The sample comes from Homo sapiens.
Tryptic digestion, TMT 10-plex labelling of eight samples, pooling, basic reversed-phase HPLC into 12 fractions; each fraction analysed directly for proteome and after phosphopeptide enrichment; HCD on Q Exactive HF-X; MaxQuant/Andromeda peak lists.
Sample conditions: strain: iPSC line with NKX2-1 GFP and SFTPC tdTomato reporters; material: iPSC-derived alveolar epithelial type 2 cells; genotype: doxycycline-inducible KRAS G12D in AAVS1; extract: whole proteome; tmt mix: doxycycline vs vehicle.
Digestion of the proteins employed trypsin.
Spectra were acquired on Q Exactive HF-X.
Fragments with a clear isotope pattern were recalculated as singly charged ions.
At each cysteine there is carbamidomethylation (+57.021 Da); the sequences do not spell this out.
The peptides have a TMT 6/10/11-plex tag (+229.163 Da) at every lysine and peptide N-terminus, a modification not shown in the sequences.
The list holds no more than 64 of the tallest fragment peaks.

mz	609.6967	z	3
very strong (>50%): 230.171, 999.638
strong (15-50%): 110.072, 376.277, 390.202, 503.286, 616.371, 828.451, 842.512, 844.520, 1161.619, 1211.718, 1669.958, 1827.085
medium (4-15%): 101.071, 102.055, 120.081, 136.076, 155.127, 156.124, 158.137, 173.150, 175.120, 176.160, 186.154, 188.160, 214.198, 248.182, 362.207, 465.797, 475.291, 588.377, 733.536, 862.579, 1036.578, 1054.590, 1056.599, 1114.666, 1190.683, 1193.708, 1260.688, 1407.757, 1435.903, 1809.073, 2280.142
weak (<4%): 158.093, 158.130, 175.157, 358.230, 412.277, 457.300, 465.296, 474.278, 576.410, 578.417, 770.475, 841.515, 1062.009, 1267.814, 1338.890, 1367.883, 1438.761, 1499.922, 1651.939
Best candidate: CIIPN(+0.98)HEKK
Assignment confidence: very strong, 99%
Error: -0.5 ppm
Explained intensity: 62%
Cleavages seen: 8 of 8
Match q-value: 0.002
Species: Homo sapiens
Neutral mass: 1826.068 Da
Stretches of unproven order: none
Annotated peaks: 376.277 y1 | 733.536 y2 | 862.579 y3 | 999.638 y4 | 1114.666 y5 | 1211.718 y6 | 390.202 b1 | 503.286 b2 | 616.371 b3 | 828.451 b5 | 1193.708 y6-H2O | 362.207 a1 | 475.291 a2 | 588.377 a3 | 1827.085 precursor | 102.055 imm(E) | 110.072 imm(H) | 230.171 cleaved tag